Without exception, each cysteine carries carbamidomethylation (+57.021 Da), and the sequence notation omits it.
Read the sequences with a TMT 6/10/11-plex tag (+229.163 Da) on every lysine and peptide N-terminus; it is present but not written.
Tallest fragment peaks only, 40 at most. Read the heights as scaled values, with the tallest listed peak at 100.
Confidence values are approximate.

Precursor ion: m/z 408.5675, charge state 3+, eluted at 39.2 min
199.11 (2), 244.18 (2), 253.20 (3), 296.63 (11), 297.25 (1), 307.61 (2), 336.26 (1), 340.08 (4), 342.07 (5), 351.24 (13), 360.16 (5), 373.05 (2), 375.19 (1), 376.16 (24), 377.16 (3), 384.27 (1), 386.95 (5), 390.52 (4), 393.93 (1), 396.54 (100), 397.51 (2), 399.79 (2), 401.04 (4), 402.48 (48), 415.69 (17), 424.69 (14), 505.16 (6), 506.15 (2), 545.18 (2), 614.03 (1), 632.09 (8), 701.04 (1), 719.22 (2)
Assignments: y1 +K (376.16) | y2 +E (505.16) | y2++ (253.20) | y3++ +S (296.63) | y4++ +S (340.08) | b3 +DLS (545.18) | b4 +S (632.09) | b5 +S (719.22) | b5++ (360.16) | b6++ +E (424.69) | b4-H2O++ (307.61) | b5-H2O++ (351.24) | b6-H2O++ (415.69) | precursor-H2O+++ (402.48) | y1 isotope (377.16) | y2 isotope (506.15)
Peptide: DLSSSEK
Probability: 90%
Modified residues: only the fixed ones
Formula: C46[13C]8H92N10[15N]2O19
Theoretical neutral mass: 1222.6811 Da
Explained intensity: 55%
Bonds covered: 4 of 6
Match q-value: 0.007
Source protein: Dynactin subunit 1 (Dctn1, O08788)
Residues: 379-385
Observed mass: 1222.681 Da

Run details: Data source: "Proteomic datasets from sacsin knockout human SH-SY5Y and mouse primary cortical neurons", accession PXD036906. The biological source of the sample is Mus musculus. Peptides were generated by digestion with trypsin. Note that fragmentation was by CID. Fragment masses are of low resolution, good to about 0.5 m/z.